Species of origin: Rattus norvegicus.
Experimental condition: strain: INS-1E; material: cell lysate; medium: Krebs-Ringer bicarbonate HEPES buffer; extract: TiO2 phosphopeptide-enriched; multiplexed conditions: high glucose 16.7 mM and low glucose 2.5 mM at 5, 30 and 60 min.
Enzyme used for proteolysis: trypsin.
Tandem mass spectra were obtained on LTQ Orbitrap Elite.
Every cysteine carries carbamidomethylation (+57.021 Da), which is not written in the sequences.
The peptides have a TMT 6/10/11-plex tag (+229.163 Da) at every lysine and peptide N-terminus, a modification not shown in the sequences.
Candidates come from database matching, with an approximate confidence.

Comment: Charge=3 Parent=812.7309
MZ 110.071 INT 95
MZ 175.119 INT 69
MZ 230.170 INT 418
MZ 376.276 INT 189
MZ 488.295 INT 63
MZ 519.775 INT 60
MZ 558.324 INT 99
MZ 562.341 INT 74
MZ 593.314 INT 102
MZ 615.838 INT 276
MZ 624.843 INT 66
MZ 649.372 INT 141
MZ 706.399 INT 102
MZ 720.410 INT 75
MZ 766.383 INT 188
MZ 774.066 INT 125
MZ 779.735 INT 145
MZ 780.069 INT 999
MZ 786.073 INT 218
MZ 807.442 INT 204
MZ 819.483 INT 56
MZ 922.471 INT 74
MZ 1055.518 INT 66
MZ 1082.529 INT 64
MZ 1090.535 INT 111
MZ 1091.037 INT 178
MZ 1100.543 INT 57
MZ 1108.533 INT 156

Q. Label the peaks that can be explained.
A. 780.07 -> parent-H3PO4+++, 230.17 -> intact tag, 615.84 -> b9-H3PO4++, 807.44 -> y6, 376.28 -> y1, 766.38 -> b12-H3PO4++, 1108.53 -> y9, 649.37 -> y4, 706.40 -> b4, 593.31 -> b3, 558.32 -> b8-H3PO4++, 720.41 -> y5, 922.47 -> y7, 562.34 -> y3, 488.30 -> b6++, 819.48 -> b5

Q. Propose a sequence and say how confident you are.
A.
1. SFEILRAS[+79.9663]DGEDSASGEK	0.99